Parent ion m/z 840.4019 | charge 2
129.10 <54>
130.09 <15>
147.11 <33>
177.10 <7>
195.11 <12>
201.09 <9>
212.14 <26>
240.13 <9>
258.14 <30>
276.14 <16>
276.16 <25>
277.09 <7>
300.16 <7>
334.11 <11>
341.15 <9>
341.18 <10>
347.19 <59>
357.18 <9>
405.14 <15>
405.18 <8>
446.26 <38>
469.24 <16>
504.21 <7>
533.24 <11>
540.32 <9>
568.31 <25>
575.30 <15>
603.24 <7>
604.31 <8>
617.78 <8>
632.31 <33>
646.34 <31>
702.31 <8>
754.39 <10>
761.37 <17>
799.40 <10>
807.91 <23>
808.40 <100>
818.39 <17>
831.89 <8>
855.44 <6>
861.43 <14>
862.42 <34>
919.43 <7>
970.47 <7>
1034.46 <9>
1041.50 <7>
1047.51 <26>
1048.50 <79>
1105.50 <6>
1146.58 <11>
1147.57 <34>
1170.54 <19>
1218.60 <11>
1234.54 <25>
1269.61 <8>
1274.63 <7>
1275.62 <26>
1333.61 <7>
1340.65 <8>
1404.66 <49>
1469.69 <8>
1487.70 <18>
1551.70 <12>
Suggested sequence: KM(+15.99)EGAVWTN(+0.98)AEVAEK
Match probability: 0.99
PTMs: oxidation on M2 and deamidation on N9 | Error: +1.2 ppm | Neutral mass: 1678.789 Da
Peak annotations: 129.10 (y1-H2O+) | 130.09 (y1-NH3+) | 147.11 (y1+) | 201.09 (int AE) | 212.14 (b2-CH4SO+) | 258.14 (y2-H2O+) | 276.14 (b2+) | 276.16 (y2+) | 277.09 (int M(+15.99)E) | 300.16 (int AEV) | 334.11 (int M(+15.99)EG) | 341.18 (b3-CH4SO+) | 347.19 (y3+) | 357.18 (int EGAV) | 405.14 (int M(+15.99)EGA) | 405.18 (b3+) | 446.26 (y4+) | 469.24 (b5-CH4SO+) | 533.24 (b5+) | 568.31 (b6-CH4SO+) | 575.30 (y5+) | 604.31 (a6+) | 617.78 (b11++) | 632.31 (b6+) | 646.34 (y6+) | 754.39 (b7-CH4SO+) | 761.37 (y7+) | 808.40 (p-CH4SO++) | 818.39 (b7+) | 831.89 (p-NH3++) | 855.44 (b8-CH4SO+) | 862.42 (y8+) | 919.43 (b8+) | 970.47 (b9-CH4SO+) | 1034.46 (b9+) | 1041.50 (b10-CH4SO+) | 1048.50 (y9+) | 1105.50 (b10+) | 1147.57 (y10+) | 1170.54 (b11-CH4SO+) | 1218.60 (y11+) | 1234.54 (b11+) | 1269.61 (b12-CH4SO+) | 1275.62 (y12+) | 1333.61 (b12+) | 1340.65 (b13-CH4SO+) | 1469.69 (b14-CH4SO+) | 1487.70 (y14-CH4SO+) | 1551.70 (y14+)

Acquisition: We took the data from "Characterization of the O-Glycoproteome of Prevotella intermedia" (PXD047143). Source organism: Prevotella intermedia ATCC 25611 = DSM 20706. Sample details: strain: ATCC 25611. Proteins were cut into peptides with trypsin. The mass spectrometer was Orbitrap Fusion Lumos.